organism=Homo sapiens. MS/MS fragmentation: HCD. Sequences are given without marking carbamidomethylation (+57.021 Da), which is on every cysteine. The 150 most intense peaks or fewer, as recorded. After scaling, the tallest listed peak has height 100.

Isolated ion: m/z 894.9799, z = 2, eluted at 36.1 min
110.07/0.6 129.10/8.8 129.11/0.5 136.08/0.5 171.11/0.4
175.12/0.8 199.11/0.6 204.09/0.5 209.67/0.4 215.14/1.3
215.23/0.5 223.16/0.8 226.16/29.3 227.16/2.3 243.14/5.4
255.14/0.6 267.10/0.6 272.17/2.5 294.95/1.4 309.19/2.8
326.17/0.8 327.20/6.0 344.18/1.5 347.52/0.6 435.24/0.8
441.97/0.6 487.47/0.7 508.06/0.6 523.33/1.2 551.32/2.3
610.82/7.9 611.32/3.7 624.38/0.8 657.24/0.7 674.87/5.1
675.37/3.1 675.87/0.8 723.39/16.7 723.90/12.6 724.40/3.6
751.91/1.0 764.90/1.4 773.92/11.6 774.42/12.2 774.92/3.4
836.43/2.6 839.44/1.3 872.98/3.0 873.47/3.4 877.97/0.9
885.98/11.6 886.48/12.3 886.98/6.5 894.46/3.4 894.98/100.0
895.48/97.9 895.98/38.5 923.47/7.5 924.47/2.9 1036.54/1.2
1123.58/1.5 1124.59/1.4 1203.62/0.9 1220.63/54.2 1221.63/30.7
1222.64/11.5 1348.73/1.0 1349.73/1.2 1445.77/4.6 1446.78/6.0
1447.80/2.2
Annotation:
- 136.08: Y immonium
- 171.11: int(TP-CO)
- 175.12: y1
- 199.11: int(TP)
- 215.14: a2
- 226.16: int(PK)
- 227.16: int(PK) isotope
- 243.14: b2
- 255.14: y2-NH3
- 272.17: y2
- 309.19: int(TPK-H2O)
- 326.17: b3-H2O
- 327.20: int(TPK)
- 344.18: b3
- 435.24: y3
- 523.33: int(PKPSI)
- 551.32: b5-H2O
- 610.82: y11^2+
- 611.32: y11^2+ isotope
- 674.87: y12^2+
- 675.37: y12^2+ isotope
- 675.87: y12^2+ 2nd isotope
- 723.39: y13^2+
- 723.90: y13^2+ isotope
- 724.40: y13^2+ 2nd isotope
- 764.90: y14-H2O^2+
- 773.92: y14^2+
- 774.42: y14^2+ isotope
- 774.92: y14^2+ 2nd isotope
- 836.43: y7
- 885.98: p-H2O^2+
- 886.48: p-H2O^2+ isotope
- 886.98: p-H2O^2+ 2nd isotope
- 894.98: p^2+
- 895.48: p^2+ isotope
- 895.98: p^2+ 2nd isotope
- 923.47: y8
- 924.47: y8 isotope
- 1036.54: y9
- 1123.58: y10
- 1124.59: y10 isotope
- 1203.62: y11-NH3
- 1220.63: y11
- 1221.63: y11 isotope
- 1222.64: y11 2nd isotope
- 1348.73: y12
- 1349.73: y12 isotope
- 1445.77: y13
- 1446.78: y13 isotope
Candidate peptides:
1) LETPKPSISSSNLYPR (0.99)
Modified residues: none
Chemical formula: C79H129N21O26
Theoretical neutral mass: 1787.9418 Da
Backbone bonds with an ion: 11 of 15
Protein: Pregnancy-specific beta-1-glycoprotein 3 (PSG3, Q16557)
Residues: 144-159
Protein's organism: Homo sapiens
Neutral mass: 1787.945 Da
Order not fixed by the main ion series: L1-E2, S10-L13